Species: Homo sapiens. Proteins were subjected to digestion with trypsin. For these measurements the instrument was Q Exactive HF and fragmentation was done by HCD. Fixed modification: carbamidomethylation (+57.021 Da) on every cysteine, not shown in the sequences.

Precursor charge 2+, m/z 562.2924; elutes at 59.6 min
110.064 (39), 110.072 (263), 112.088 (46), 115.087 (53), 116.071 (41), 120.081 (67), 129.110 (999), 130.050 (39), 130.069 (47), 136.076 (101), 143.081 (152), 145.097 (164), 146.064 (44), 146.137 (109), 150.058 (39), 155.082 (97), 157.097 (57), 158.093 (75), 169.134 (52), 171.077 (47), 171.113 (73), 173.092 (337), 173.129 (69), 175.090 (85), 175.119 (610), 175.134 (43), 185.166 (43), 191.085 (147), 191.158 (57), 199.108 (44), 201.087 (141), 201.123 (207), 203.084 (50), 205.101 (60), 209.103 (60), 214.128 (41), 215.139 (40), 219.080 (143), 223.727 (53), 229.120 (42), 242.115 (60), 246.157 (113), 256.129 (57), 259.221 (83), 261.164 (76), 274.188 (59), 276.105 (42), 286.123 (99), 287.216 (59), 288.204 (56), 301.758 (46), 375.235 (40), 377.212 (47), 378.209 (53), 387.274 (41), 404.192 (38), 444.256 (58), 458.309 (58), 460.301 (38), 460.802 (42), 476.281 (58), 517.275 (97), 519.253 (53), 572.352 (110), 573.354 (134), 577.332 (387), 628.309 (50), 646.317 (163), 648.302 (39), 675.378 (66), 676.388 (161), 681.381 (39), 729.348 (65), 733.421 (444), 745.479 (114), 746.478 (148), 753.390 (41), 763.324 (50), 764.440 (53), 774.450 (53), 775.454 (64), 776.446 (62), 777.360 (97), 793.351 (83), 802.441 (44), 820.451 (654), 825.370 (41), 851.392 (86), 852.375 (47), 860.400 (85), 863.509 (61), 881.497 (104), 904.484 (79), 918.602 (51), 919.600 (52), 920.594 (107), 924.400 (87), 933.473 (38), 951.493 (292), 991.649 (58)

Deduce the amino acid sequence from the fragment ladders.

The precursor is at m/z 562.2924, its charge is 2+, and its neutral mass is 1122.570 Da.

y series from the C-terminal end, starting value H2O + H+ (19.018):
y1 175.119: +156.101 = R
y2 288.204: +113.085 = L/I
y3 375.235: +87.031 = S
y4 476.281: +101.046 = T
y5 577.332: +101.051 = T
y? 733.421: +156.089 = a gap (could be R, or G + V, in either order)
y? 820.451: +87.030 = S
y? 951.493: +131.042 = M
Going from the last y ion to the whole peptide (MH+): 172.08 = a gap (could be A + T, in either order)

Here is the b series, read from the N-terminus and starting from a proton (1.007):
b2 173.092: +172.085 = a gap (could be A + T, in either order)
b? 648.302: +475.210 = a gap that this step does not resolve

What the steps support is <172.085>MS<156.089>TTSLR; they leave the rest open. L is written for L/I.

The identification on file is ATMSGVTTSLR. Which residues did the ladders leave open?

- AT: calculated 172.085, observed 172.085
- GV: calculated 156.090, observed 156.089
Its calculated mass is 1122.570 Da, and the precursor gives 1122.570.

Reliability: 0.99
Marked peaks: 112.09 imm. R-NH3, 145.10 a2+, 155.08 b2-H2O+, 158.09 y1-NH3+, 173.09 b2+, 175.12 y1+, 286.12 b3-H2O+, 288.20 y2+, 375.24 y3+, 476.28 y4+, 577.33 y5+, 648.30 b7+, 733.42 y7+, 802.44 y8-H2O+, 820.45 y8+, 951.49 y9+